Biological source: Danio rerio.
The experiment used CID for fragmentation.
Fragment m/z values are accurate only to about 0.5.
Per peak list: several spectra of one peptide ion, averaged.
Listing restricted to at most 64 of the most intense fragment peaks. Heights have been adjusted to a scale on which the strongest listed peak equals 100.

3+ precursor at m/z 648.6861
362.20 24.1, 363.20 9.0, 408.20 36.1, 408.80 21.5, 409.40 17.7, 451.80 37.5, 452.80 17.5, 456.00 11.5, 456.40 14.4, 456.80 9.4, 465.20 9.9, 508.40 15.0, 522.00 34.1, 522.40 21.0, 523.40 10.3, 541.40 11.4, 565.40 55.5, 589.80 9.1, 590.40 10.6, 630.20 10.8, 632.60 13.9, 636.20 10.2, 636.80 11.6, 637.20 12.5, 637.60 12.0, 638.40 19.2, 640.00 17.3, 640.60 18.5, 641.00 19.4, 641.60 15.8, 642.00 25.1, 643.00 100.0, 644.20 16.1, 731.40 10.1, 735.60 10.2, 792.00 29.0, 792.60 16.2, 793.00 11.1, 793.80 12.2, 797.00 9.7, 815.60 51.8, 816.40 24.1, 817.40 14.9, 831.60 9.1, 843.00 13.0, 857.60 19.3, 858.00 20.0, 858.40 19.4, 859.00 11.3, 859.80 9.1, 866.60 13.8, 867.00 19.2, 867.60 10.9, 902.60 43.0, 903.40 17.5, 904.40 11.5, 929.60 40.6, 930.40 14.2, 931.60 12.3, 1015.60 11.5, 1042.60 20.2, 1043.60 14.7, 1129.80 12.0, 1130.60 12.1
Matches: {"LVGVNPYSVLSPQDITNK": "90%"}
Backbone bonds with an ion: 8 of 17 | Stretches of unproven order: L1-V2, G3-N5, P6-V9, P12-Q13, T16-K18
Fragment ions: y3 = 362.20; y5 = 590.40; y7 = 815.60; y7(2+) = 408.20; y8 = 902.60; y8(2+) = 451.80; y9 = 1015.60; y9(2+) = 508.40; y13(2+) = 731.40; y16(2+) = 866.60; b9 = 929.60; b10 = 1042.60; b10(2+) = 522.00; b11 = 1129.80; b11(2+) = 565.40; b14(2+) = 735.60; b15(2+) = 792.00; p-18(3+) = 643.00; y7 isotope = 816.40; y8 isotope = 903.40; b9 isotope = 930.40; b10 isotope = 1043.60